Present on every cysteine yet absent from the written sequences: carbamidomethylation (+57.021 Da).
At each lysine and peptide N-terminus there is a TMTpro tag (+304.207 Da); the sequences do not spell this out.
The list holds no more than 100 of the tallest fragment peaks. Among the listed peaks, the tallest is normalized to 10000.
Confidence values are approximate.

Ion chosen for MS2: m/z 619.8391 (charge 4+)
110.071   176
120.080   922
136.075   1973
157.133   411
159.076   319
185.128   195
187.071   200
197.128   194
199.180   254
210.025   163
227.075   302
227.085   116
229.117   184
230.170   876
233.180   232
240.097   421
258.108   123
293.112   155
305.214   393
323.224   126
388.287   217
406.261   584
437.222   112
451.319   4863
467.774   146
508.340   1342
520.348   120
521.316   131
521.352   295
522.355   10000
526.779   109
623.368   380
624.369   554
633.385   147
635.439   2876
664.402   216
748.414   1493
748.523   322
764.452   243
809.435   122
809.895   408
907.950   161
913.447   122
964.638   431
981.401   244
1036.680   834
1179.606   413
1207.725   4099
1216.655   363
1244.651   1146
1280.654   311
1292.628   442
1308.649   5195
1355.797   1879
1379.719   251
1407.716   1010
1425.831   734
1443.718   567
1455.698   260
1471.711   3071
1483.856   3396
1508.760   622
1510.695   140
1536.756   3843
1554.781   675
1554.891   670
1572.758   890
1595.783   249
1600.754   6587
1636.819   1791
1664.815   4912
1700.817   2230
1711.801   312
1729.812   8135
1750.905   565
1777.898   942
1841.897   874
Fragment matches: 451.319 is y1 | 522.355 is y2 | 635.439 is y3 | 748.523 is y4 | 406.261 is b1 | 633.385 is b3 | 748.414 is b4 | 1179.606 is b7 | 1308.649 is b8 | 1471.711 is b9 | 1600.754 is b10 | 1841.897 is b12 | 1244.651 is b8-CH4SO | 1407.716 is b9-CH4SO | 1536.756 is b10-CH4SO | 1664.815 is b11-CH4SO | 1711.801 is b11-NH3 | 1777.898 is b12-CH4SO | 1280.654 is a8 | 1443.718 is a9 | 1572.758 is a10 | 157.133 is internal IA-CO | 185.128 is internal IA | 240.097 is internal QE-H2O | 258.108 is internal QE | 293.112 is internal EY | 136.075 is Y immonium | 305.214 is tag ion
Putative peptide: TLNDM[+15.9949]RQEYEQLIAK
Probability correct: 99%
Mods: oxidation on M5
Elemental formula: C95[13C]14H180N24[15N]4O34S
Calculated mass: 2475.3289 Da
Error: -0.6 ppm
Explained intensity: 60%
Species: Homo sapiens
Precursor neutral mass: 2475.327 Da
Order not fixed by the main ion series: L2-N3, M5-Q7

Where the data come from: Derived from Rattus norvegicus. Experimental condition: material: primary neurons. Protease for the digest: trypsin. Instrument | Orbitrap Exploris 480. Fragment m/z values are singly charged equivalents where a charge could be assigned, and as recorded otherwise.